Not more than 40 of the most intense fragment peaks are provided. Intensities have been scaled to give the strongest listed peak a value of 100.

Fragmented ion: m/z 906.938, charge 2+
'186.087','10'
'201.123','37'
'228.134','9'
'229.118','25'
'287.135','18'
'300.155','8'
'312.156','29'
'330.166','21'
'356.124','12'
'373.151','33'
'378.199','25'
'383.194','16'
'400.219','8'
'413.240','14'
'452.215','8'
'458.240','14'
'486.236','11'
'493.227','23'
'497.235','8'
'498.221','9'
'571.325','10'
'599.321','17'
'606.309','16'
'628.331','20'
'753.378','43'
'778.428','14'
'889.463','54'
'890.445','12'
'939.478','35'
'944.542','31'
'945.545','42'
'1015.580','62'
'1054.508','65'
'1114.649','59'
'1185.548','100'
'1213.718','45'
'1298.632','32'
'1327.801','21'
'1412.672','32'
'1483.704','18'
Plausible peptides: {"DLTANLMDSVFIDSSGK": "99%"}
PTMs: none
Molecular formula: C77H125N19O29S
Calculated mass: 1811.8611 Da
Bonds covered: 11 of 16
Organism: Saccharomyces cerevisiae
Measured neutral mass: 1811.861 Da
Residues the ladder does not order: D1-L2, S9-V10, S14-K17
Peaks accounted for: 1185.548 is y11; 1054.508 is y10; 753.378 is y7; 201.123 is a2; 939.478 is y9; 1298.632 is y12; 1412.672 is y13; 312.156 is b3-H2O; 378.199 is y4; 229.118 is b2; 493.227 is y5; 330.166 is b3; 628.331 is b6; 1483.704 is y14; 287.135 is internal TAN; 606.309 is y6; 383.194 is b4-H2O; 186.087 is internal AN; 228.134 is internal NL; 498.221 is b5-NH3; 400.219 is internal LTAN; 497.235 is b5-H2O

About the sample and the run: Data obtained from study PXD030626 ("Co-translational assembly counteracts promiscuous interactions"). The sample is from Saccharomyces cerevisiae. Recorded for this sample: material: affinity pull-down eluate. Digested with trypsin. Note that the instrument was Orbitrap Fusion Lumos. Processing: isotope clusters collapsed and converted to charge 1; other peaks left as measured.